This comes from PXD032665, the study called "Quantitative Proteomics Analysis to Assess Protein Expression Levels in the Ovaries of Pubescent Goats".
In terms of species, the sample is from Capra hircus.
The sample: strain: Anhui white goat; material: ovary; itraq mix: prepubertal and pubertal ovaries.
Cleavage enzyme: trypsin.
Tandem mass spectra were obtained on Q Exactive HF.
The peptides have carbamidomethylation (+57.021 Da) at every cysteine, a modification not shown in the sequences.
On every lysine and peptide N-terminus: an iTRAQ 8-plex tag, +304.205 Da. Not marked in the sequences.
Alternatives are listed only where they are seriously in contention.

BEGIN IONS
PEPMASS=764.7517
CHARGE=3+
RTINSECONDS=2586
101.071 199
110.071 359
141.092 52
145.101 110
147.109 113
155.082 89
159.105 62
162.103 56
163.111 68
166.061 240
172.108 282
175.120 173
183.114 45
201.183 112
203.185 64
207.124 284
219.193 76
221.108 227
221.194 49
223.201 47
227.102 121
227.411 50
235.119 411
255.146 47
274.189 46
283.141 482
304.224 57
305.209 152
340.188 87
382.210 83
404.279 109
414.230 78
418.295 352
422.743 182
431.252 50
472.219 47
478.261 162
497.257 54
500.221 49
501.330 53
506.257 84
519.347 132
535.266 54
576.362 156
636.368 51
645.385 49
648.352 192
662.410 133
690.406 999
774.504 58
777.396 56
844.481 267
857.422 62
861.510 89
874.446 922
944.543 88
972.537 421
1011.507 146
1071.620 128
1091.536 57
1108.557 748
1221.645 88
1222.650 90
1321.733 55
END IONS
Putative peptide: LTGNPGQVLPHPELCTVR
Assignment confidence: 99%
Modifications: only the fixed ones; Elemental formula: C93[13C]7H166N29[15N]O29S; Explained intensity: 72%; Measured neutral mass: 2291.233 Da
Fragment matches:
690.41  b4
874.45  y7
1108.56  y9
283.14  internal PGQ
972.54  b7
235.12  internal PH
110.07  H immonium
418.30  b1
207.12  internal PH-CO
844.48  b6
101.07  Q immonium
648.35  y5
175.12  y1
576.36  b3
1011.51  y8
519.35  b2
1071.62  b8
227.10  internal PE
1222.65  y10 13C
155.08  internal PG
1221.65  y10
944.54  a7
340.19  internal PEL
506.26  y8++
382.21  internal PGQV
857.42  y7-NH3
1091.54  y9-NH3
777.40  y6
535.27  y4
497.26  y8-H2O++
501.33  b2-H2O
500.22  internal PELC
274.19  y2